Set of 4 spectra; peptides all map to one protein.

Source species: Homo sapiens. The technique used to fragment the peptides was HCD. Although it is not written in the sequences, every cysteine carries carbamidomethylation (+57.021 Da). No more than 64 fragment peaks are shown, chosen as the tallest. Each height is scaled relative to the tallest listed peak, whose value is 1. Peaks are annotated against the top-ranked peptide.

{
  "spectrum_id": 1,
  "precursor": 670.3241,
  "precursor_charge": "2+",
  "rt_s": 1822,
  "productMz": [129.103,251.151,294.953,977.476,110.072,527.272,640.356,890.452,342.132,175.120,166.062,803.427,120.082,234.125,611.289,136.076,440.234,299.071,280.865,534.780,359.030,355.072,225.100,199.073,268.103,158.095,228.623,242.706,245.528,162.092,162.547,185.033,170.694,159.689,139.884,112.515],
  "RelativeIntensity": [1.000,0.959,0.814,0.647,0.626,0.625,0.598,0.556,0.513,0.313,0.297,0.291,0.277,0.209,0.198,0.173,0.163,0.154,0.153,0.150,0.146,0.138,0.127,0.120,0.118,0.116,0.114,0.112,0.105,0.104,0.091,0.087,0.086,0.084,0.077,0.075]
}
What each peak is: 110.072 immonium H; 120.082 immonium F; 136.076 immonium Y; 158.095 y(1)-NH3; 175.120 y(1); 440.234 y(3); 527.272 y(4); 640.356 y(5); 803.427 y(6); 890.452 y(7); 977.476 y(8)
Proposed sequence: FSQSSYLSQHR
Posterior probability: 99%
Not ruled out: none

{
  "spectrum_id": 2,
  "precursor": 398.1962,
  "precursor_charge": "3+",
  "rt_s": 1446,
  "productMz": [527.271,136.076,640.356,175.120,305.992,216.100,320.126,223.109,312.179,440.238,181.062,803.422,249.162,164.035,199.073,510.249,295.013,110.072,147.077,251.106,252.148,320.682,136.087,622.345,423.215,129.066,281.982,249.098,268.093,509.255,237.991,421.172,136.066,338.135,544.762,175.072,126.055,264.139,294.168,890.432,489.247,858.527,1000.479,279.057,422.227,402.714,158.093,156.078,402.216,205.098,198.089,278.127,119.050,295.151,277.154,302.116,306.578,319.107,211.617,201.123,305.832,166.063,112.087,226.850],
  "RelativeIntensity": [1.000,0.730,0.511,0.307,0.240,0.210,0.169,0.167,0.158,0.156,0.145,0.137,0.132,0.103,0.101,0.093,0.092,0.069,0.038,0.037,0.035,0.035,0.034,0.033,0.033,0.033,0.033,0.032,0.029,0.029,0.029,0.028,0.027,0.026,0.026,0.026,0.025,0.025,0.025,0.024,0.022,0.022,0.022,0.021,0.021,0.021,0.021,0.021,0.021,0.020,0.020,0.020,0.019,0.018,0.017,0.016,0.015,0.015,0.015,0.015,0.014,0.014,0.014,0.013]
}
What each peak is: 110.072 immonium H; 112.087 immonium R-NH3; 136.076 immonium Y; 147.077 internal-SS-CO; 158.093 y(1)-NH3; 175.072 internal-SS; 175.120 y(1); 198.089 b(2)-H2O; 199.073 b(2)-NH3; 201.123 internal-LS; 216.100 b(2); 223.109 internal-SY-CO; 249.162 internal-YL-CO; 251.106 internal-SY; 264.139 y(4)^2+; 277.154 internal-YL; 294.168 y(2)-H2O; 295.151 y(2)-NH3; 312.179 y(2); 320.126 internal-SSY-H2O; 320.682 y(5)^2+; 338.135 internal-SSY; 402.216 y(6)^2+; 402.714 y(6)^2+ iso1; 422.227 y(3)-H2O; 423.215 y(3)-NH3; 440.238 y(3); 489.247 y(8)^2+; 509.255 y(4)-H2O; 510.249 y(4)-NH3; 527.271 y(4); 544.762 y(9)-NH3^2+; 622.345 y(5)-H2O; 640.356 y(5); 803.422 y(6)
Proposed sequence: SQSSYLSQHR
Posterior probability: 99%
Not ruled out: none

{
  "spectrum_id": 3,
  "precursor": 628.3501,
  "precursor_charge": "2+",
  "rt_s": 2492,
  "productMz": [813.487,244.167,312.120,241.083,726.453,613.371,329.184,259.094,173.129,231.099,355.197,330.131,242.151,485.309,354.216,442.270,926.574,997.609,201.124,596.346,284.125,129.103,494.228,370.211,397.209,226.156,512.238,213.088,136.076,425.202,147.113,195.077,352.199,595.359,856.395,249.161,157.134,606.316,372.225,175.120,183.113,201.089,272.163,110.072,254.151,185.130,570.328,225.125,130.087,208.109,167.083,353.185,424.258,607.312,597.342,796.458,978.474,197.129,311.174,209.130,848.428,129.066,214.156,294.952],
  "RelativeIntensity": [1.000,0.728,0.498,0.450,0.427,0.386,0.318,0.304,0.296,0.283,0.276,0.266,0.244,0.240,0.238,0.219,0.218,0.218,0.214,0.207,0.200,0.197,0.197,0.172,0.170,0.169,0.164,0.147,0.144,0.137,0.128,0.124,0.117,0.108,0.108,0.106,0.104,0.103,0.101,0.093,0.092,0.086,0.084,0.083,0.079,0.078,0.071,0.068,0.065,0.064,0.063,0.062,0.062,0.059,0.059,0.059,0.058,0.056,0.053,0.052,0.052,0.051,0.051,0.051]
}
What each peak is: 129.103 y(1)-H2O; 130.087 y(1)-NH3; 147.113 y(1); 157.134 internal-AL-CO; 173.129 internal-LS-CO; 183.113 internal-LS-H2O; 185.130 internal-AL; 201.089 internal-EA; 201.124 internal-LS; 214.156 internal-IQ-CO; 226.156 y(2)-H2O; 231.099 a(2); 241.083 b(2)-H2O; 242.151 internal-IQ; 244.167 y(2); 254.151 internal-ALS-H2O; 259.094 b(2); 272.163 internal-ALS; 311.174 internal-SIQ-H2O; 312.120 b(3)-H2O; 329.184 internal-SIQ; 330.131 b(3); 354.216 y(3)-H2O; 355.197 y(3)-NH3; 370.211 internal-QLQ; 372.225 y(3); 425.202 b(4)-H2O; 442.270 internal-LSIQ; 485.309 y(4); 512.238 b(5)-H2O; 596.346 y(5)-NH3; 613.371 y(5); 726.453 y(6); 796.458 y(7)-NH3; 813.487 y(7); 926.574 y(8); 997.609 y(9)
Proposed sequence: Q(+0.98)EALSIQLQPK
Posterior probability: 99%
Not ruled out: none

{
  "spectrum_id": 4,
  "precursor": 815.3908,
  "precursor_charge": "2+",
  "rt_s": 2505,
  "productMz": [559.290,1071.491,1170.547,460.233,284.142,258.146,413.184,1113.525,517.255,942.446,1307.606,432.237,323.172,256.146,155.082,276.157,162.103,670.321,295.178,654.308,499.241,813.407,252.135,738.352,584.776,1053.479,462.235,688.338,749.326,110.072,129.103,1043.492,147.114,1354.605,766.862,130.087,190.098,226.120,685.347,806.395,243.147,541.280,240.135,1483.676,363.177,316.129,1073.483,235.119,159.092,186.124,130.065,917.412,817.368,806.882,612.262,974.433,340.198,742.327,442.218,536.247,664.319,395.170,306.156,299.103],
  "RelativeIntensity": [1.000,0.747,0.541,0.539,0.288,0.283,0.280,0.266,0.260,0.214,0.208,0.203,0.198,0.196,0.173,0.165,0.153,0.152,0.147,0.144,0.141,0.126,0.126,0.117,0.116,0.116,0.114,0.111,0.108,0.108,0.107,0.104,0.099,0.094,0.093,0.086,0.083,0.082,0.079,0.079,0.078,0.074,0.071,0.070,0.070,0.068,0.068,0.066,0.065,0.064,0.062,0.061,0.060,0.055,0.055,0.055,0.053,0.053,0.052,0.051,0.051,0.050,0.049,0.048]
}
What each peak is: 110.072 immonium H; 129.103 y(1)-H2O; 130.087 y(1)-NH3; 147.114 y(1); 155.082 b(2); 159.092 immonium W; 226.120 internal-GPA; 252.135 b(3); 256.146 internal-PW-CO; 258.146 y(2)-H2O; 276.157 y(2); 284.142 internal-PW; 295.178 a(4); 306.156 internal-PAH; 316.129 internal-WE; 323.172 b(4); 363.177 internal-GPAH; 395.170 internal-EPW-H2O; 413.184 internal-EPW; 432.237 a(5); 442.218 b(5)-H2O; 460.233 b(5); 462.235 y(3); 499.241 b(6)-H2O; 517.255 b(6); 536.247 b(11)^2+; 541.280 y(4)-H2O; 559.290 y(4); 584.776 b(12)^2+; 654.308 y(11)^2+; 670.321 y(5)-H2O; 685.347 b(8); 688.338 y(5); 738.352 y(13)^2+; 766.862 y(14)^2+; 806.882 precursor-NH3^2+; 813.407 b(9); 817.368 y(6); 942.446 b(10); 1043.492 a(11); 1053.479 b(11)-H2O; 1071.491 b(11); 1113.525 y(9); 1170.547 y(10); 1307.606 y(11); 1483.676 b(14)
Proposed sequence: PGPAHGPAQEEPWEK
Posterior probability: 99%
Not ruled out: none

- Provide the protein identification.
  Zinc finger protein 232 (ZNF232, Q9UNY5).

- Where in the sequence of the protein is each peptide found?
  PGPAHGPAQEEPWEK (168-182), QEALSIQLQPK (190-200), FSQSSYLSQHR (396-406), SQSSYLSQHR (397-406).

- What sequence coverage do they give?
  They cover 8% of the protein, 37 of its 444 residues.